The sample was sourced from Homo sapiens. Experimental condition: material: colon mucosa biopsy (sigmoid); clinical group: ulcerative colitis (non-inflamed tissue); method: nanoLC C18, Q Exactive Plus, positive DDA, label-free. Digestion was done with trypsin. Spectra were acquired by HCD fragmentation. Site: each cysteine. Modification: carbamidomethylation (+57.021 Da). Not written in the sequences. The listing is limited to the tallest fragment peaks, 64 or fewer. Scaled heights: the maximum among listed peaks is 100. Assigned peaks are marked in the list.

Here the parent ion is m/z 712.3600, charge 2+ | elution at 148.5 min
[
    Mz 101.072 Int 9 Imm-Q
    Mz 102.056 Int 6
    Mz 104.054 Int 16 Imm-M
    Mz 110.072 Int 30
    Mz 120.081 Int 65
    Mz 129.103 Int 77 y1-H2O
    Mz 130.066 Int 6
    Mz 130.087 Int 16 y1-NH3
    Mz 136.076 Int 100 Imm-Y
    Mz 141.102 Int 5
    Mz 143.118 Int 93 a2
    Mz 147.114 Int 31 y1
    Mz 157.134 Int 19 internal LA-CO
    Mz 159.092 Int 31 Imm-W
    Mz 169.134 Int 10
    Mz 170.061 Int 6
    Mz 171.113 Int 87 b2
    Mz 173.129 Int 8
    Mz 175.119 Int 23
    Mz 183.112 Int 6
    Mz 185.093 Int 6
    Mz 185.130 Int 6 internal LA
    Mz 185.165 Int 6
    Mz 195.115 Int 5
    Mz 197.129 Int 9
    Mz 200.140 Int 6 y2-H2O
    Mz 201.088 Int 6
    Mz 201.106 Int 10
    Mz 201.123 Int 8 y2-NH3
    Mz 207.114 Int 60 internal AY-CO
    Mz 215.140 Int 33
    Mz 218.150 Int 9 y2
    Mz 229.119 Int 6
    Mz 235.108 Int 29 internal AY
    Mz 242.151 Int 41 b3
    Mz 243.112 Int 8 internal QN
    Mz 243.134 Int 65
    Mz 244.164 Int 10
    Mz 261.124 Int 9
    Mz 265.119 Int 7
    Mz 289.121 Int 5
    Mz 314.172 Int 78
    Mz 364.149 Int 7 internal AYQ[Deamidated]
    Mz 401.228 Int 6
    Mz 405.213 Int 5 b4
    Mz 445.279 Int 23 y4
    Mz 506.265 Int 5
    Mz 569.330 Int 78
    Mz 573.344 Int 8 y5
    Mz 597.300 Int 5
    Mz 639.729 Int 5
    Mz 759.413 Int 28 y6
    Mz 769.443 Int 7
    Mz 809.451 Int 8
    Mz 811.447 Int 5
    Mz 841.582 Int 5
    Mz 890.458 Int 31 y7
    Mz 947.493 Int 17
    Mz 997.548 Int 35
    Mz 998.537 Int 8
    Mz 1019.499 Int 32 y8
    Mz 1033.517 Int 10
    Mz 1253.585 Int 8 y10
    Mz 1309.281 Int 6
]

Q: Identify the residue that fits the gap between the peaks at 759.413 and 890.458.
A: The step is 131.045; methionine (M) has residue mass 131.040 and matches it.

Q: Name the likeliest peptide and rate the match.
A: AVAYQ[Deamidated]MWQNLAK
Posterior probability: 99%

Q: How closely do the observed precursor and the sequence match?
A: The expected m/z is 712.3556, making the error +6.2 ppm.

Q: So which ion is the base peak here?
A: mz=136.076; ion=Imm-Y; description=the immonium ion of tyrosine